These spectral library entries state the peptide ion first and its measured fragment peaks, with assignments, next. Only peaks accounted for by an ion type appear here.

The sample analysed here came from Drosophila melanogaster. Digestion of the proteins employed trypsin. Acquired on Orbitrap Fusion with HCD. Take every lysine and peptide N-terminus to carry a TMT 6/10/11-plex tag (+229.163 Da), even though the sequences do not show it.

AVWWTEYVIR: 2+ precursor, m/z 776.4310
136.0758:22 = Imm-Y; 158.0925:6 = y1-NH3; 159.0918:10 = Imm-W; 175.1190:48 = y1; 230.1702:100 = cleaved tag; 231.0974:5 = TE internal
263.1389:3 = YV internal; 271.1764:13 = y2-NH3; 273.2123:30 = a1; 286.1549:4 = VW internal; 288.2030:8 = y2; 301.2071:70 = b1
370.2448:4 = y3-NH3; 372.2806:21 = a2; 373.1655:4 = WW internal; 387.2714:5 = y3; 394.1607:7 = TEY internal; 400.2755:53 = b2
417.1767:4 = WTE internal; 493.2294:5 = TEYV internal; 550.3348:31 = y4; 558.3600:9 = a3; 580.2401:4 = WTEY internal; 586.3551:34 = b3
679.3775:6 = y5; 744.4411:7 = a4; 772.4348:20 = b4; 780.4251:14 = y6; 855.4719:10 = b5-H2O; 873.4825:14 = b5
966.5046:26 = y7; 974.5298:6 = a6; 984.5140:8 = b6-H2O; 1002.5249:45 = b6; 1137.5936:6 = a7; 1152.5835:36 = y8
1165.5879:20 = b7; 1251.6526:21 = y9; 1264.6566:7 = b8
Confidence: 0.99